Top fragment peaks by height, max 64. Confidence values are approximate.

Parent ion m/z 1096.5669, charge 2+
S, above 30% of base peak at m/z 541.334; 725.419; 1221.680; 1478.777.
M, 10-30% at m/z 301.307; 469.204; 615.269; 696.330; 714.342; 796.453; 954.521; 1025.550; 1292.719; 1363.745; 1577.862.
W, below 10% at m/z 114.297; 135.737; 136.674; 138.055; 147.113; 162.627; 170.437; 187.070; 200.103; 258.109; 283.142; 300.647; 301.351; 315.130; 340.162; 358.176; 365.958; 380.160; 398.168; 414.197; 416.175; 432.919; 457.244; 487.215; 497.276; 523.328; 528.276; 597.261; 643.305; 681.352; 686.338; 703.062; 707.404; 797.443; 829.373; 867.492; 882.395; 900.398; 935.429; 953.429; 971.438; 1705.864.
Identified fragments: 147.113 y1 +K; 541.334 y5; 725.419 y7 +PS; 796.453 y8 +A; 867.492 y9 +A; 954.521 y10 +S; 1025.550 y11 +A; 1221.680 y13 +PV; 1292.719 y14 +A; 1363.745 y15 +A; 1478.777 y16 +D; 1577.862 y17 +V; 187.070 b2 +DA; 258.109 b3 +A; 315.130 b4 +G; 416.175 b5 +T; 487.215 b6 +A; 615.269 b7 +Q; 714.342 b8 +V; 829.373 b9 +D; 900.398 b10 +A; 971.438 b11 +A; 523.328 y5-H2O; 707.404 y7-H2O; 398.168 b5-H2O; 469.204 b6-H2O; 597.261 b7-H2O; 696.330 b8-H2O; 882.395 b10-H2O; 953.429 b11-H2O; 200.103 int. AQ; 414.197 int. AQVD
Peptide call: DAAGTAQVDAAPVASAAPSPPVTK (confidence 99%)
PTMs: none
Calculated monoisotopic mass: 2191.1121 Da
Bond coverage: 17 of 23
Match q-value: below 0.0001
Source protein: Tubulin-specific chaperone C (Tbcc, A0A0R4J0M1)
Position in protein: 144-167
Organism: Mus musculus
Observed mass: 2191.119 Da
Order taken from the database: D1-A2, P12-V13, P18-S19, P20-T23

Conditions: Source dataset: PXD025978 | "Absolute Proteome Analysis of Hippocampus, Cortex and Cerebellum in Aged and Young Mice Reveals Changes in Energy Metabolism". Species of origin: Mus musculus. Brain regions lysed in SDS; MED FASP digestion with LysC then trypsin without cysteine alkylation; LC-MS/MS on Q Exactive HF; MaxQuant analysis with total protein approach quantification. Experimental condition: strain: C57BL/10J; extract: SDS lysate, MED FASP LysC and trypsin digest. Protease used: trypsin. Data were collected with HCD fragmentation on Q Exactive HF.